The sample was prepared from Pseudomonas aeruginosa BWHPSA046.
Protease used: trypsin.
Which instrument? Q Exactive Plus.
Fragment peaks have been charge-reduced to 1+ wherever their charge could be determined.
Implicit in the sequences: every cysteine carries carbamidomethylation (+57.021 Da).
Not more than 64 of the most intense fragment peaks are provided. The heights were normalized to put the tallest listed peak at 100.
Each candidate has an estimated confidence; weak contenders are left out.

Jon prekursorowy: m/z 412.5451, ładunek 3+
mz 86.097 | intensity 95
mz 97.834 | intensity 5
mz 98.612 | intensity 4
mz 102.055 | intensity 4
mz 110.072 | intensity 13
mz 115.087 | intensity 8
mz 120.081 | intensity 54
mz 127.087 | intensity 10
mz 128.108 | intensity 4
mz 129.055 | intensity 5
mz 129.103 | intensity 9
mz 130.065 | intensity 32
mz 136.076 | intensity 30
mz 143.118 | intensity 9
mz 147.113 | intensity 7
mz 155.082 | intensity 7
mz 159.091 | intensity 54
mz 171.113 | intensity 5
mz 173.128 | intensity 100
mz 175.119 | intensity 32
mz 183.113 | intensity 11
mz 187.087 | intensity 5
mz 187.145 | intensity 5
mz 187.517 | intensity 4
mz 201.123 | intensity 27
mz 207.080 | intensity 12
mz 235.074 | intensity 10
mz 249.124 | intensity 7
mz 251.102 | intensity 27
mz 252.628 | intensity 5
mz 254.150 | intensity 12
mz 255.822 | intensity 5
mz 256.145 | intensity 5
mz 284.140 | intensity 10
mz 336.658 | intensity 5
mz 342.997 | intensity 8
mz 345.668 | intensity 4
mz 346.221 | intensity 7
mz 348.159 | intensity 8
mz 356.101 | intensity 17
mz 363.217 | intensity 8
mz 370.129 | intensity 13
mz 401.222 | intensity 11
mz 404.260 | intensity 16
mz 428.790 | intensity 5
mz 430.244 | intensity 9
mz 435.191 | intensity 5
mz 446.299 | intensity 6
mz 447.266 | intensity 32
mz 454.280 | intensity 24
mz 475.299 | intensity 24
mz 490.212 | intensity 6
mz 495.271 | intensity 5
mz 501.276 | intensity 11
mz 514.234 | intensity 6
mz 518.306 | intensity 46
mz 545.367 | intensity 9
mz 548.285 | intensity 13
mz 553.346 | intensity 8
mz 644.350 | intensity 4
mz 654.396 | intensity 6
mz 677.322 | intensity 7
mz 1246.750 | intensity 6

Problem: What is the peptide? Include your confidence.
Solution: SIM[Oxidation]SPWATK[Carbamyl]R
Chance of being right: 0.90

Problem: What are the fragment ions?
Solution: 173.13 [a2], 86.10 [immonium L/I], 159.09 [immonium W], 518.31 [y4], 447.27 [y3], 175.12 [y1], 201.12 [b2], 207.08 [int M[Oxidation]S-CO], 501.28 [y4-NH3], 401.22 [y6^2+], 183.11 [b2-H2O], 235.07 [int M[Oxidation]S], 284.14 [int PW], 430.24 [y3-NH3], 348.16 [b3], 346.22 [y2], 514.23 [b5-H2O], 256.15 [int PW-CO], 435.19 [b4]

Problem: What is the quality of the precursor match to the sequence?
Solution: Using the theoretical m/z of 412.5449, one obtains an error of +0.5 ppm.